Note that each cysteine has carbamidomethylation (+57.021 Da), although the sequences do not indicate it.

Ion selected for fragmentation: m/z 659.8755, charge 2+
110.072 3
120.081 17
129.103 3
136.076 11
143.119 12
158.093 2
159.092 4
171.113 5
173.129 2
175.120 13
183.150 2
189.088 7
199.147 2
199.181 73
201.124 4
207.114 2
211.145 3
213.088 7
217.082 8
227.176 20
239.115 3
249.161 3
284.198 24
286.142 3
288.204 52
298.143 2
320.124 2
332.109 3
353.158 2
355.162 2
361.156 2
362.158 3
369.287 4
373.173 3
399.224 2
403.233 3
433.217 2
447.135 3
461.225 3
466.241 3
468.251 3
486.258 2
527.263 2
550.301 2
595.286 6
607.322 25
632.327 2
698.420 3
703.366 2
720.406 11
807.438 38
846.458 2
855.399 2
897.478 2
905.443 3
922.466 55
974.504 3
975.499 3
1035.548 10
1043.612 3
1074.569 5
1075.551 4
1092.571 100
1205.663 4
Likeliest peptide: LIGIDSLGFDLR (99%)
Modified residues: none
Calculated monoisotopic mass: 1317.7293 Da
Mass error: +5.5 ppm
Intensity explained: 80%
Backbone bonds with an ion: 11 of 11
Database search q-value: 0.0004
Observed mass: 1317.736 Da
Annotated peaks:
110.072 3 ?
120.081 17 Imm-F
129.103 3 ?
136.076 11 ?
143.119 12 internal-IG-CO
158.093 2 y1-NH3
159.092 4 ?
171.113 5 internal-IG
173.129 2 internal-SL-CO
175.120 13 y1
183.150 2 ?
189.088 7 ?
199.147 2 ?
199.181 73 a2
201.124 4 internal-SL
207.114 2 ?
211.145 3 ?
213.088 7 ?
217.082 8 ?
227.176 20 b2
239.115 3 ?
249.161 3 ?
284.198 24 b3
286.142 3 internal-GID
288.204 52 y2
298.143 2 ?
320.124 2 internal-GFD
332.109 3 ?
353.158 2 ?
355.162 2 ?
361.156 2 ?
362.158 3 ?
369.287 4 ?
373.173 3 internal-GIDS
399.224 2 internal-IGID
403.233 3 y3
433.217 2 ?
447.135 3 ?
461.225 3 ?
466.241 3 ?
468.251 3 ?
486.258 2 ?
527.263 2 ?
550.301 2 y4
595.286 6 ?
607.322 25 y5
632.327 2 ?
698.420 3 ?
703.366 2 ?
720.406 11 y6
807.438 38 y7
846.458 2 ?
855.399 2 ?
897.478 2 ?
905.443 3 y8-NH3
922.466 55 y8
974.504 3 ?
975.499 3 ?
1035.548 10 y9
1043.612 3 ?
1074.569 5 y10-H2O
1075.551 4 y10-NH3
1092.571 100 y10
1205.663 4 y11

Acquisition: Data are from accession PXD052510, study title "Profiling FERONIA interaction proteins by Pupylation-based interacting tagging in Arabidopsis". Organism(s): Arabidopsis thaliana. Enzymatic digestion was performed using trypsin. Acquisition: HCD on Orbitrap Fusion Lumos.